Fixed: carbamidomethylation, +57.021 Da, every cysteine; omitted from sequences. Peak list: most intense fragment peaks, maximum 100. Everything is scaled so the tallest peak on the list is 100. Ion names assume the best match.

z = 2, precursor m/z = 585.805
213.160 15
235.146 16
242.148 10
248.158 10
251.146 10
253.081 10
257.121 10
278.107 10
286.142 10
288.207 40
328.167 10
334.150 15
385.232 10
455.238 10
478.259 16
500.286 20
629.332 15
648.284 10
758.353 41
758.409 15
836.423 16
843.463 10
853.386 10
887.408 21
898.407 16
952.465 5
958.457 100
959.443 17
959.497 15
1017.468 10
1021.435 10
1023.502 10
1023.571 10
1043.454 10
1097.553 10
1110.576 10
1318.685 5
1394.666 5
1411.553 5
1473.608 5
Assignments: 288.207 -> y2; 500.286 -> y4; 629.332 -> y5; 758.353 -> y6; 887.408 -> y7; 958.457 -> y8; 213.160 -> b2
Candidates:
1. VLAEEEPDLR (confidence 0.99)
Calculated monoisotopic mass: 1169.5928 Da | Explained intensity: 42% | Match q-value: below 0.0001 | Precursor neutral mass: 1169.595 Da

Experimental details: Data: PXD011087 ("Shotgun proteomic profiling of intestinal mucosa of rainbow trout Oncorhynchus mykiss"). The sample was obtained from Oncorhynchus mykiss. Digestion protease: trypsin. Instrument for these spectra: TripleTOF 5600.